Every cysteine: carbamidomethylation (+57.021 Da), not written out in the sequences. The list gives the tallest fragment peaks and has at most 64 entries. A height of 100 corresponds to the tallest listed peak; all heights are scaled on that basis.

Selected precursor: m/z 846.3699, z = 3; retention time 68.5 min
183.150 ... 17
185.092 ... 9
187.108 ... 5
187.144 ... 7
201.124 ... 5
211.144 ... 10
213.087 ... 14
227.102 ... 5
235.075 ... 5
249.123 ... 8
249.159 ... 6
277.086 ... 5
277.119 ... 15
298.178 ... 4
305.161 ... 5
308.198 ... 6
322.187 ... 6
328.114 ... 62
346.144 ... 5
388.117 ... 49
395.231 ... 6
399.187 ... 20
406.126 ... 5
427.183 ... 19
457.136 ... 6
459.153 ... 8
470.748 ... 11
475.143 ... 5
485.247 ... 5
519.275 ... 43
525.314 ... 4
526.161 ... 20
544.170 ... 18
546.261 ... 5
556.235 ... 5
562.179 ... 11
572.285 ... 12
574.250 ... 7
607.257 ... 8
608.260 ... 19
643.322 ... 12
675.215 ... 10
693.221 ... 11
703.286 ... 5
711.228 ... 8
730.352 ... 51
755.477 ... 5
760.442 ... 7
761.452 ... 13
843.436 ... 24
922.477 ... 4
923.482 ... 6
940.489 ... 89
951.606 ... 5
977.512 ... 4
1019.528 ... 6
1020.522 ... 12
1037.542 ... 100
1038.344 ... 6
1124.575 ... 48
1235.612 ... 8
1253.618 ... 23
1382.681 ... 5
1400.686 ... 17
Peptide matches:
- EEM(+15.99)SSMPDDVFESPPLSASYFR (99%)
Molecular formula: C110H161N25O40S2 | Calculated mass: 2536.0774 Da | Mass error: +4.1 ppm | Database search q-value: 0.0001 | Protein's organism: Homo sapiens | Residues whose order the peaks leave open: E1-M3, S4-M6, P7-D9, F21-R22
Ions assigned: 183.15 PL-28 internal, 185.09 SP internal, 201.12 LS internal, 211.14 PL internal, 213.09 PD internal, 235.08 M(+15.99)S internal, 249.12 FE-28 internal, 277.09 EM(+15.99) internal, 277.12 FE internal, 298.18 PLS internal, 305.16 y2-17, 308.20 PPL internal, 322.19 y2, 328.11 PDD internal, 388.12 b3-18, 395.23 SPPL internal, 406.13 b3, 427.18 PDDV internal, 459.15 MPDD internal, 470.75 y8^2+, 485.25 y3, 519.28 y9^2+, 562.18 b5-18, 572.29 y4, 574.25 PDDVF internal, 643.32 y5, 693.22 b6-18, 711.23 b6, 730.35 y6, 843.44 y7, 922.48 y8-18, 940.49 y8, 1019.53 y9-18, 1020.52 y9-17, 1037.54 y9, 1038.34 b9, 1124.58 y10, 1235.61 y11-18, 1253.62 y11, 1382.68 y12-18, 1400.69 y12

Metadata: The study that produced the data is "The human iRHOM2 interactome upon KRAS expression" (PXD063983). This sample is of Homo sapiens origin. Digestion: trypsin. Precursors were fragmented using HCD; instrument: Q Exactive.